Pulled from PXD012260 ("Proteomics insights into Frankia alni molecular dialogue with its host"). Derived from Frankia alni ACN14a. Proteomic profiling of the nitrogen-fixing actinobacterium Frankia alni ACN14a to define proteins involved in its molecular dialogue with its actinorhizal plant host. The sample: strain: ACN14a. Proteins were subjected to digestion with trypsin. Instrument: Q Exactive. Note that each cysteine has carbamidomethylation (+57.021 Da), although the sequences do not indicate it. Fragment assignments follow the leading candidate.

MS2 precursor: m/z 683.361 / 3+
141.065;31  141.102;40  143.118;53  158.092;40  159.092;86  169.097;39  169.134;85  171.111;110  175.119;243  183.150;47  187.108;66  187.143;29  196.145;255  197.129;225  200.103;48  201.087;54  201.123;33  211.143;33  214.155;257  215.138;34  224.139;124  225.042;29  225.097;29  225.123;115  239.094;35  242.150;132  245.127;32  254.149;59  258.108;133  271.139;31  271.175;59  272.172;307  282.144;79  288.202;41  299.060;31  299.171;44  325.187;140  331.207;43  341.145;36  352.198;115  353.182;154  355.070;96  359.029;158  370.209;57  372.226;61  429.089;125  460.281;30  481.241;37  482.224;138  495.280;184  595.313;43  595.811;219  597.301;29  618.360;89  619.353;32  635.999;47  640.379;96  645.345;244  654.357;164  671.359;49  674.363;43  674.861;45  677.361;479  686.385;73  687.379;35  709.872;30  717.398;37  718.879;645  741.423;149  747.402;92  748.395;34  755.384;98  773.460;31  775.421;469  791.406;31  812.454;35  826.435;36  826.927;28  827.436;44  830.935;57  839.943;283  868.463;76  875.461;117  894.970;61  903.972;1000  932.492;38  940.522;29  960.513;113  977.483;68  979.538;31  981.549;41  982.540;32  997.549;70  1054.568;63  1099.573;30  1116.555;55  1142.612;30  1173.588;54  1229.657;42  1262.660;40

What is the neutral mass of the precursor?
That works out to 2047.061 Da: (m/z − 1.00728) × 3.

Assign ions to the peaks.
internal LG-CO: 143.118
y1-NH3: 158.092
internal LG: 171.111
y1: 175.119
internal TL-CO: 187.143
internal TL-H2O: 197.129
internal AE: 201.087
a2: 214.155
internal TL: 215.138
b2-H2O: 224.139
b2-NH3: 225.123
b2: 242.150
internal GAE: 258.108
a3: 271.175
b3-NH3: 282.144
y2: 288.202
b3: 299.171
b4-H2O: 352.198
b4-NH3: 353.182
b4: 370.209
y3-NH3: 372.226
b5-H2O: 481.241
b5-NH3: 482.224
b6-NH3: 595.313
y11^2: 595.811
y6: 618.360
y12^2: 645.345
prec-H2O^3: 677.361
y13-H2O^2: 709.872
y13^2: 718.879
y7: 747.402
y14^2: 775.421
y15-H2O^2: 830.935
y15^2: 839.943
y16^2: 875.461
y17-H2O^2: 894.970
y17^2: 903.972
y18^2: 960.513
y9: 977.483
b10-NH3: 1054.568
y10-NH3: 1116.555
y11-NH3: 1173.588

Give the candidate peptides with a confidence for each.
  QLGAEIFVGRTEESAATLR: 99%

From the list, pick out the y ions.
y1, y2, y6, y7, y9, y11, y12, y13, y14, y15, y16, y17 and y18.